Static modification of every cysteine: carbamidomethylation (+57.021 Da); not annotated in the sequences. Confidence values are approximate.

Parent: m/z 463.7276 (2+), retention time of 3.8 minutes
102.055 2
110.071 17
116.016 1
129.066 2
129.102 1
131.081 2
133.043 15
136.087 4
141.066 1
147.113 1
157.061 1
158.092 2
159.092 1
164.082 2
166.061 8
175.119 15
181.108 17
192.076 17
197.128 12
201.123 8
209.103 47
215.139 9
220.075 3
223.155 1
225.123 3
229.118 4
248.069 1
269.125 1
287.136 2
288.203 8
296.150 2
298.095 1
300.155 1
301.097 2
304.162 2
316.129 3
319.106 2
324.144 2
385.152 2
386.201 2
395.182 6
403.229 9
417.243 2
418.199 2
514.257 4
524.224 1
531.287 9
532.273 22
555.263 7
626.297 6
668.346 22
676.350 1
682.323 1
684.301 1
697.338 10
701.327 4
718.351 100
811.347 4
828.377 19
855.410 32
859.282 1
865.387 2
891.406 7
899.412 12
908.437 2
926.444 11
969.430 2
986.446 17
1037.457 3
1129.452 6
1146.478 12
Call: AHWEVER
Certainty: 99%
Other contenders: none in contention
Elemental formula: C41H59N13O12
Theoretical neutral mass: 925.4406 Da
Precursor mass error: +0.0 ppm
Share of listed intensity explained: 56%
Backbone bonds with an ion: 6 of 6
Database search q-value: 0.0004
Order not shown by the fragments: none
Ions assigned: 102.055 immonium E; 110.071 immonium H; 158.092 y(1)-NH3; 159.092 immonium W; 175.119 y(1); 181.108 a(2); 201.123 int. EV-CO; 209.103 b(2); 229.118 int. EV; 287.136 y(2)-NH3; 296.150 int. HW-CO; 304.162 y(2); 316.129 int. WE; 324.144 int. HW; 386.201 y(3)-NH3; 395.182 b(3); 403.229 y(3); 514.257 y(4)-H2O; 524.224 b(4); 532.273 y(4); 701.327 y(5)-NH3; 718.351 y(5); 855.410 y(6); 926.444 p
Apparently also in the isolation window: ELCSACHNELR, 3+, precursor 463.54. Ions: 288.203 y(2); 417.243 y(3); 531.287 y(4); 668.346 y(5); 828.377 y(6); 899.412 y(7); 986.446 y(8); 1146.478 y(9)

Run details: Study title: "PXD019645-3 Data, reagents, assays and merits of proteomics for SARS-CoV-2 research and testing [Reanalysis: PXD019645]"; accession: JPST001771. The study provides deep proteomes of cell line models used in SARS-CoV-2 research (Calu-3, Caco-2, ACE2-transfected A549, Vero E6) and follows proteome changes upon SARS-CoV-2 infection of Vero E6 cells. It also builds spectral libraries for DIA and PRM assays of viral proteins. Experimental condition: material: cells. Digest: trypsin. Spectrometer: Orbitrap Fusion Lumos.